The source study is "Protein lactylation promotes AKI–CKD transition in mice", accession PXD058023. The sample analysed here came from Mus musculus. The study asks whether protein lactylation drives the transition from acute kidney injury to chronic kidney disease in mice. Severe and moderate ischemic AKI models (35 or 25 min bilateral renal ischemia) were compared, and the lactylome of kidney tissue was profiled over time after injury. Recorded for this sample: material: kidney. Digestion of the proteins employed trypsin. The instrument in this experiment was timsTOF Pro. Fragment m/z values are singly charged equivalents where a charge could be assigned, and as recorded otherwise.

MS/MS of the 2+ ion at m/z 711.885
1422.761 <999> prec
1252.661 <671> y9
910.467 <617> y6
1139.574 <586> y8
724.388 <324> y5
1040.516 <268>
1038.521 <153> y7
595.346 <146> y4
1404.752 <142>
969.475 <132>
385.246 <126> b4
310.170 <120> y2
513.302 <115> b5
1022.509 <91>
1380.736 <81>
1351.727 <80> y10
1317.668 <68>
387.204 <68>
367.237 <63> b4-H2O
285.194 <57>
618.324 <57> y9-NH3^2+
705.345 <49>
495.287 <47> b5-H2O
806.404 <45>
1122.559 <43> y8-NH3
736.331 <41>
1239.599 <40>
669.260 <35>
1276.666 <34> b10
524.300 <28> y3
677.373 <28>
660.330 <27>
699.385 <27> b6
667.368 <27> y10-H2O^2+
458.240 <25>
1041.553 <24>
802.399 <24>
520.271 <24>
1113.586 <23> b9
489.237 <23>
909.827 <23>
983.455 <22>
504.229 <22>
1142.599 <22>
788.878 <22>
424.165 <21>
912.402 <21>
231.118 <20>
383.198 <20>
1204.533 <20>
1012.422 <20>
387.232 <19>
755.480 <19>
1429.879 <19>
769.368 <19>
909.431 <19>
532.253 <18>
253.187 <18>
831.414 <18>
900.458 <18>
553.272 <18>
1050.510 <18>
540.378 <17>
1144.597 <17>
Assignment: AVITQWEAK(hib)YK
Probability correct: 0.90
Molecular formula: C67H103N15O19
Theoretical neutral mass: 1421.7555 Da
Matched intensity: 71%
Backbone bonds with an ion: 10 of 10
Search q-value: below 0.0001
Source protein: G kinase-anchoring protein 1 (Gkap1, Q9JMB0)
Precursor neutral mass: 1421.755 Da
Order not fixed by the main ion series: none